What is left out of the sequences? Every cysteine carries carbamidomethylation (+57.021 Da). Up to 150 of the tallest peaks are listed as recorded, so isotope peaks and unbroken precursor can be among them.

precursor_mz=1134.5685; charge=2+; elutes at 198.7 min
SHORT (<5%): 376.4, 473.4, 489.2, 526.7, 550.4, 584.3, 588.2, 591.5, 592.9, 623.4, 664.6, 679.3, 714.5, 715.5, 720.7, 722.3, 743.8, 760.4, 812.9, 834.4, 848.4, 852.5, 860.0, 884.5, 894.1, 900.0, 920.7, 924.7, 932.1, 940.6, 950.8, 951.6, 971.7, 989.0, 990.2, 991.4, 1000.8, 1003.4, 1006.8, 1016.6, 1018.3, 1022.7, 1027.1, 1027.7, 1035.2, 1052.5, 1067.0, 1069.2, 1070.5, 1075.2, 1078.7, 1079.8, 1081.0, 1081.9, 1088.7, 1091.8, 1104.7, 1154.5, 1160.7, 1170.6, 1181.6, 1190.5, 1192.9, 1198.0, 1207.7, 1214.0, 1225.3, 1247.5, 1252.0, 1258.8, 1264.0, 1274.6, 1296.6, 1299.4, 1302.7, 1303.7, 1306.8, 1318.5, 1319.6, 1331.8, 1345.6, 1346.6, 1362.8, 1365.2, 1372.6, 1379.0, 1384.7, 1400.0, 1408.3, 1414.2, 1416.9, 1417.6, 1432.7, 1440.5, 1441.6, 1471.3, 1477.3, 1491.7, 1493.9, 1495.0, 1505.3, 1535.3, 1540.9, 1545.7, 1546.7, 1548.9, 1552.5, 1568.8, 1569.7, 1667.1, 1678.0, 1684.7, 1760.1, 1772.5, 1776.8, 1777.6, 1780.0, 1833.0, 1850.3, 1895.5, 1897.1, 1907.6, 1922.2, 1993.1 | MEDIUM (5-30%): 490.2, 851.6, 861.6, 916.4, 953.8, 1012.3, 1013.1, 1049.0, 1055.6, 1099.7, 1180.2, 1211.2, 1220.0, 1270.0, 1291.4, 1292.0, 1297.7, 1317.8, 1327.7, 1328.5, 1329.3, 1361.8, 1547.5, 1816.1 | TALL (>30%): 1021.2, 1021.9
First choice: LIPEMDQ[Deamidated]IFTEVEMTTLEK
Reliability: moderate
Alternatives: LIPEMDQIFTEVEMTTLEK with an M+1 precursor, very weak
A deamidated peptide is hard to tell from a heavier isotope of the unmodified one.
Protein's organism: Homo sapiens
Marked peaks for the first candidate: 584.3: b5, 591.5: y5, 851.6: y7, 852.5: y7 isotope, 1021.9: y17++, 1088.7: b9, 1327.7: y11, 1546.7: b13, 1678.0: b14

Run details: The sample material stems from Homo sapiens. The proteins were cleaved with trypsin. MS/MS on LTQ, fragmentation by CID. Fragment tolerance: 0.5 m/z.